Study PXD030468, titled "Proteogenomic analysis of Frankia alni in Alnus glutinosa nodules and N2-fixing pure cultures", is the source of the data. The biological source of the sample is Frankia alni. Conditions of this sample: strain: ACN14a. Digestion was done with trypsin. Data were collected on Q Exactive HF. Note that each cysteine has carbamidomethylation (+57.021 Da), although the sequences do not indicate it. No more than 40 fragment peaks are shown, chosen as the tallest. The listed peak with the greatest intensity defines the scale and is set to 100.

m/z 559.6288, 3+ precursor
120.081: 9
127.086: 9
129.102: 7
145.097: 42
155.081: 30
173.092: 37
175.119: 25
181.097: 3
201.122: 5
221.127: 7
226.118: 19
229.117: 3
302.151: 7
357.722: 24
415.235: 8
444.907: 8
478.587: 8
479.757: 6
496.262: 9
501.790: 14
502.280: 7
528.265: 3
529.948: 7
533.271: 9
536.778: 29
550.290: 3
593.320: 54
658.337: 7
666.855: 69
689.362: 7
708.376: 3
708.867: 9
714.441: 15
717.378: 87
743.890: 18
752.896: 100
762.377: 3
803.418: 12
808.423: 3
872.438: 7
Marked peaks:
175.12	y1 +R
714.44	y6
357.72	y6(2+)
415.24	y7(2+) +D
479.76	y8(2+) +E
536.78	y9(2+) +N
593.32	y10(2+) +L
666.86	y11(2+) +F
717.38	y12(2+) +T
478.59	y12(3+)
752.90	y13(2+) +A
803.42	y14(2+) +T
173.09	b2 +AT
528.27	y9-NH3(2+)
658.34	y11-NH3(2+)
708.38	y12-H2O(2+)
708.87	y12-NH3(2+)
743.89	y13-H2O(2+)
155.08	b2-H2O
226.12	b3-H2O
145.10	a2
120.08	F immonium
What it could be:
1. ATATFLNEDKSPARR - near certain
Modifications: none | Calculated monoisotopic mass: 1675.8642 Da | Precursor error: +0.2 ppm | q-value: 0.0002 | Precursor neutral mass: 1675.865 Da | Order taken from the database: K10-R14